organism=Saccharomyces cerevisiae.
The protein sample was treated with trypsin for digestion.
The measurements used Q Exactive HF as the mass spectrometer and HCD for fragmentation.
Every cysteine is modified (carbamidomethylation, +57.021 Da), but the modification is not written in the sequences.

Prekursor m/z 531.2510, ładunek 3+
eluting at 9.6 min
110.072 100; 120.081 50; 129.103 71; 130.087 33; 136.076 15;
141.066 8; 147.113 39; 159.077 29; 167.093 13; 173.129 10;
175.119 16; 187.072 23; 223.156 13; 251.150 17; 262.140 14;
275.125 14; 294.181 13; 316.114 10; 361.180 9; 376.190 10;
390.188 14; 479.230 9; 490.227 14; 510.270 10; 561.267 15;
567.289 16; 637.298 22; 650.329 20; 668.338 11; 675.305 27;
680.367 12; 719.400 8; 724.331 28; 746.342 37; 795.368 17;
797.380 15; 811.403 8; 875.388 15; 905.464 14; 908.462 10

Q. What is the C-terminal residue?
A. K = lysine.

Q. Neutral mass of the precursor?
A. That works out to 1590.731 Da: (m/z − 1.00728) × 3.

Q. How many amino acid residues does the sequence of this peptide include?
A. It contains 16 residues.

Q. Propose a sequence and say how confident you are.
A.
  HISTAGTEASGTSNMK, near certain, 99%

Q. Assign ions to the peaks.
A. 110.072 -> Imm-H, 129.103 -> y1-H2O+, 130.087 -> y1-NH3+, 141.066 -> GT-H2O internal, 147.113 -> y1+, 159.077 -> GT internal, 223.156 -> a2+, 251.150 -> b2+, 390.188 -> b8-H2O++, 479.230 -> y4+, 510.270 -> b5+, 567.289 -> b6+, 637.298 -> y6+, 650.329 -> b7-H2O+, 668.338 -> b7+, 724.331 -> y7+, 795.368 -> y8+, 797.380 -> b8+

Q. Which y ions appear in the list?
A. y1, y4, y6, y7 and y8.

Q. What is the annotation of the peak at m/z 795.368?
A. What appears at m/z 795.368 is y8+, namely the last 8 residues (ASGTSNMK), charge 1+.

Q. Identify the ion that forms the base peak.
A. Peak m/z 110.072 -> Imm-H: the immonium ion of histidine.

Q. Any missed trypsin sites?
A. Missed cleavages: none.